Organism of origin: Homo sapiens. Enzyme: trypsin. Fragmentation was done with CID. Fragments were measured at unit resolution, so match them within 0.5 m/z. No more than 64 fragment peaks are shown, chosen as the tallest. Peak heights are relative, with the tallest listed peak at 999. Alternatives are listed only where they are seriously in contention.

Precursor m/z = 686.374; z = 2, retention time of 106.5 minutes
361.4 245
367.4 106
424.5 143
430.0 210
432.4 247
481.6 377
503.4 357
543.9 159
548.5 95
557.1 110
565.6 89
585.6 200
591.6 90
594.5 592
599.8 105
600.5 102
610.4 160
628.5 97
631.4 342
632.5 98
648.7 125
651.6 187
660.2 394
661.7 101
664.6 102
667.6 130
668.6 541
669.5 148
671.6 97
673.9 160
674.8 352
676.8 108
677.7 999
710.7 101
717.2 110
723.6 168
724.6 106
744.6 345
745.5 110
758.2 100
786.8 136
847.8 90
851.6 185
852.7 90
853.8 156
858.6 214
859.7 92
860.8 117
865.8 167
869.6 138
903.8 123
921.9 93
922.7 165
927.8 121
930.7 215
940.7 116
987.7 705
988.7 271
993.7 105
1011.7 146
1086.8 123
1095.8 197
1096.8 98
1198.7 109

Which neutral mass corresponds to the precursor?
The neutral mass is 1370.733 Da, from (m/z − 1.00728) × 2.

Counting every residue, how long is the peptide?
A total of 12 residues.

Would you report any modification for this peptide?
Yes, namely carbamidomethylation on E6.

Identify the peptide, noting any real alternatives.
LATVGE[+57.0215]LQAAWR
Confidence in the match: high

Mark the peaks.
361.4 is y2+ | 432.4 is y3+ | 503.4 is y4+ | 631.4 is y5+ | 744.6 is y6+ | 930.7 is y7+ | 987.7 is y8+ | 1086.8 is y9+ | 543.9 is y9++ | 594.5 is y10++ | 628.5 is b6+ | 869.6 is b8+ | 940.7 is b9+ | 1011.7 is b10+ | 367.4 is b4-H2O+ | 424.5 is b5-H2O+ | 610.4 is b6-H2O+ | 723.6 is b7-H2O+ | 851.6 is b8-H2O+ | 922.7 is b9-H2O+ | 993.7 is b10-H2O+ | 677.7 is prec-H2O++ | 632.5 is y5+ isotope | 745.5 is y6+ isotope | 852.7 is b8-H2O+ isotope | 988.7 is y8+ isotope